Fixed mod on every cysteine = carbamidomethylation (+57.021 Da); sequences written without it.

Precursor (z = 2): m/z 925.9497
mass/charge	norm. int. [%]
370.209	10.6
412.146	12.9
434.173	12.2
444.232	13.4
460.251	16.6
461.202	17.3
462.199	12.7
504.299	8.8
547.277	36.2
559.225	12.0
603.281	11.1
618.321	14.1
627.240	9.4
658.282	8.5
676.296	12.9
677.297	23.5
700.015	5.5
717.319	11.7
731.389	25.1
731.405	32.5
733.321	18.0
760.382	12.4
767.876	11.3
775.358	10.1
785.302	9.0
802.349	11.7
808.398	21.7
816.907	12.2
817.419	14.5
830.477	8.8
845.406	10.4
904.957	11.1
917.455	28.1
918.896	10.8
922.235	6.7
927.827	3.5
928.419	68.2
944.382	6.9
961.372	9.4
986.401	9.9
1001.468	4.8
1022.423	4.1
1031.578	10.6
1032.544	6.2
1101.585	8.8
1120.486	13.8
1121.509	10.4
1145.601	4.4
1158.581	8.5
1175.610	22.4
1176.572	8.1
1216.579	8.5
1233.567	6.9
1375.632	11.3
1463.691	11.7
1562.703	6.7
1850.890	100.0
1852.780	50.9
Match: SMLENTGSSNVLASAVDR (confidence 99%)
Modifications: none
Theoretical neutral mass: 1849.8840 Da
Matched intensity: 42%
Cleavages seen: 10 of 17
Source protein: Iron complex outermembrane recepter protein (SAMN05444388_101738, A0A1M5H7Y5)
Residues: 977-994
Explained peaks: 460.25 y4, 461.20 b4, 547.28 y5, 618.32 y6, 658.28 b6-H2O, 676.30 b6, 731.41 y7, 733.32 b7, 760.38 y15^2, 802.35 b8-H2O, 808.40 y16-NH3^2, 816.91 y16^2, 830.48 y8, 1120.49 b11, 1158.58 y12-NH3, 1175.61 y12, 1233.57 b12, 1850.89 precursor

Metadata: The biological source of the sample is Flavobacterium johnsoniae. Outer membrane or OMV proteins digested by FASP with trypsin; nanoLC (C18 Aurora 25 cm, 60 min gradient) on timsTOF Pro with DDA-PASEF. Conditions of this sample: medium: CYE medium. Proteolytic enzyme: trypsin. These spectra were measured on timsTOF Pro.